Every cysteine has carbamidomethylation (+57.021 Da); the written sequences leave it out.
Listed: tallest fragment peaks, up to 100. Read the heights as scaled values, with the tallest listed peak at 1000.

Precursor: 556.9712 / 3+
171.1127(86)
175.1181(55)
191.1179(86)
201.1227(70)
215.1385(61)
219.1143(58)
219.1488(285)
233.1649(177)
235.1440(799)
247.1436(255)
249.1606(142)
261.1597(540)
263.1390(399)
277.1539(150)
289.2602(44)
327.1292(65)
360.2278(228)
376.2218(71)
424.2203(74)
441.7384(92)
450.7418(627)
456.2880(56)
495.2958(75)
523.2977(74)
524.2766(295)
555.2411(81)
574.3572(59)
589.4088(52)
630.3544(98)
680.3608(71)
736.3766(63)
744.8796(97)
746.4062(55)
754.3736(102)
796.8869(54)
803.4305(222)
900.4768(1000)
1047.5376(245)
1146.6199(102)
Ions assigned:
ion	m/z
y5	574.3572
y7	746.4062
y8	803.4305
y9	900.4768
y9++	450.7418
y10	1047.5376
y10++	524.2766
y11	1146.6199
b2	263.1390
b3	376.2218
b4	523.2977
y2-NH3	201.1227
y9-H2O++	441.7384
a2	235.1440
a4	495.2958
int(FV-CO)	219.1488
int(LF-CO)	233.1649
int(FV)	247.1436
int(YL-CO)	249.1606
int(LF)	261.1597
int(YL)	277.1539
int(PGGD)	327.1292
int(LFV)	360.2278
int(YLF)	424.2203
int(PGGDVE)	555.2411
Peptide: VYLFVFPGGDVEKAK
Match probability: 0.99
Molecular formula: C81H121N17O21
Theoretical neutral mass: 1667.8923 Da
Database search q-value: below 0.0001
From protein: Polyribonucleotide nucleotidyltransferase (pnp, O66593)
Protein positions: 596-610
Taxon: Aquifex aeolicus
Observed mass: 1667.892 Da
Stretches of unproven order: V1-Y2, G9-D10, V11-K15

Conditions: organism=Aquifex aeolicus. Sample details: strain: VF5; material: cells; medium: SME mineral medium with H2/CO2 and thiosulfate; time: late exponential phase; extract: soluble fraction. Protease for the digest: trypsin. Fragmentation was carried out by HCD, with Q Exactive as the instrument.